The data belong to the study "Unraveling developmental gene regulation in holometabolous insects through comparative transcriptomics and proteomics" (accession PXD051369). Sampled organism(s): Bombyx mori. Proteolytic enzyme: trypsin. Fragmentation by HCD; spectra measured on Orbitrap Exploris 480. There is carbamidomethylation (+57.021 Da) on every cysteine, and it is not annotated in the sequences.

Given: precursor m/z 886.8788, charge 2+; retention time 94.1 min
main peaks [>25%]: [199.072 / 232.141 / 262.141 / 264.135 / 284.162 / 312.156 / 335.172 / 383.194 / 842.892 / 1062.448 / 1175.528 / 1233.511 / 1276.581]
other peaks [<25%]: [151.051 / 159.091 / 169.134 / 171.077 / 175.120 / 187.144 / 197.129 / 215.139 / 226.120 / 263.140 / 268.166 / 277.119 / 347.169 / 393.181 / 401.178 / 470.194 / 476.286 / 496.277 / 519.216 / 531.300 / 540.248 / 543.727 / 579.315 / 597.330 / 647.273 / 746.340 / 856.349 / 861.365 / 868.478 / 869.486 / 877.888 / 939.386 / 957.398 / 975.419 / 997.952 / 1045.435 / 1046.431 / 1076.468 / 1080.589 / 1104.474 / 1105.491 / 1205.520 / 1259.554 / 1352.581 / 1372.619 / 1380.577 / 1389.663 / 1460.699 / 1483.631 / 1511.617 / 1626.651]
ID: (+42.01)-RSDYYETFEFMDK
Probability correct: 30%
Competing matches: none of these, 70%
Observed mass: 1771.743 Da
Ion assignments: [(262.141, "y2"), (393.181, "y3"), (540.248, "y4"), (401.178, "b3"), (856.349, "b6"), (957.398, "b7"), (1104.474, "b8"), (1233.511, "b9"), (1380.577, "b10"), (1511.617, "b11"), (1626.651, "b12"), (939.386, "b7-H2O"), (470.194, "b7-H2O(2+)"), (543.727, "b8-H2O(2+)"), (1076.468, "a8"), (1205.520, "a9"), (1352.581, "a10"), (1483.631, "a11")]